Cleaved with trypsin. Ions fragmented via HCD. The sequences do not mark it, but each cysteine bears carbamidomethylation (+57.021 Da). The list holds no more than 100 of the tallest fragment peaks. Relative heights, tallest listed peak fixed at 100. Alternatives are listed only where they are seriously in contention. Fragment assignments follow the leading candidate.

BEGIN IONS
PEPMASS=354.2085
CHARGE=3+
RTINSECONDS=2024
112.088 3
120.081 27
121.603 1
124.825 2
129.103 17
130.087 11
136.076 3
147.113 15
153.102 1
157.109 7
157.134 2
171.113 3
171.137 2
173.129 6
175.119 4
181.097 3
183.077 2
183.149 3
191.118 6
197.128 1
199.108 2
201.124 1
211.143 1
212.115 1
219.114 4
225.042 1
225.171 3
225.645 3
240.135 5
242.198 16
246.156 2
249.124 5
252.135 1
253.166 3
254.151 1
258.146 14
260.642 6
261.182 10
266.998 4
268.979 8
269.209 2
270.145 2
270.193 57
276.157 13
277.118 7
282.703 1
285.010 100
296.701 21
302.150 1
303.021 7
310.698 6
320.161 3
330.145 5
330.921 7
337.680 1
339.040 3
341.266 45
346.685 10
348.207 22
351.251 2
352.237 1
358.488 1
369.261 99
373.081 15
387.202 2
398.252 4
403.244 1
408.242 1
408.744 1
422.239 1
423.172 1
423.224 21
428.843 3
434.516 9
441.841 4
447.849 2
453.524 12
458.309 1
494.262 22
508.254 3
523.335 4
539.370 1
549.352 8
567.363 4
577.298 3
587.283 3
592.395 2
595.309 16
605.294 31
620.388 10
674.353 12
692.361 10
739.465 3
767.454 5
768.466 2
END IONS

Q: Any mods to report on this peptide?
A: Negative.

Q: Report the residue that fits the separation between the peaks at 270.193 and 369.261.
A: Gap: 99.068 | Match: valine (V) | Residue mass: 99.068

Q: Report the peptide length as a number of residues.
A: Its length is 9 residues.

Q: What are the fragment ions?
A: 147.113 [y(1) +K] | 276.157 [y(2) +E] | 423.224 [y(3) +F] | 212.115 [y(3)++] | 494.262 [y(4) +A] | 595.309 [y(5) +T] | 692.361 [y(6) +P] | 346.685 [y(6)++] | 270.193 [b(2) +RL] | 369.261 [b(3) +V] | 567.363 [b(5) +PT] | 129.103 [y(1)-H2O] | 130.087 [y(1)-NH3] | 258.146 [y(2)-H2O] | 577.298 [y(5)-H2O] | 674.353 [y(6)-H2O] | 337.680 [y(6)-H2O++] | 253.166 [b(2)-NH3] | 351.251 [b(3)-H2O] | 352.237 [b(3)-NH3] | 549.352 [b(5)-H2O] | 620.388 [b(6)-H2O] | 310.698 [b(6)-H2O++] | 767.454 [b(7)-H2O] | 242.198 [a(2)] | 341.266 [a(3)] | 539.370 [a(5)] | 348.207 [precursor-H2O+++] | 171.113 [PT-CO internal] | 181.097 [PT-H2O internal] | 191.118 [AF-CO internal] | 197.128 [VP internal] | 199.108 [PT internal] | 219.114 [AF internal] | 249.124 [FE-CO internal] | 252.135 [PTA-H2O internal] | 270.145 [PTA internal] | 277.118 [FE internal] | 302.150 [TAF-H2O internal] | 320.161 [TAF internal] | 112.088 [R-NH3 immonium] | 120.081 [F immonium]

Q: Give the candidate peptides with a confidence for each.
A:
- RLVPTAFEK 99%

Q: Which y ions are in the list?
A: y1, y2, y3, y4, y5 and y6.

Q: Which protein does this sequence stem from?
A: Hairy/enhancer-of-split related with YRPW motif protein 2 (HEY2, Q9UBP5), residues 73 to 81 (not unique: other genes encoding it, 1).

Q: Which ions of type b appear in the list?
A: b2, b3 and b5.

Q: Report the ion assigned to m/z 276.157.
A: That peak, m/z 276.157, is y(2): the last 2 residues (EK), charge 1+.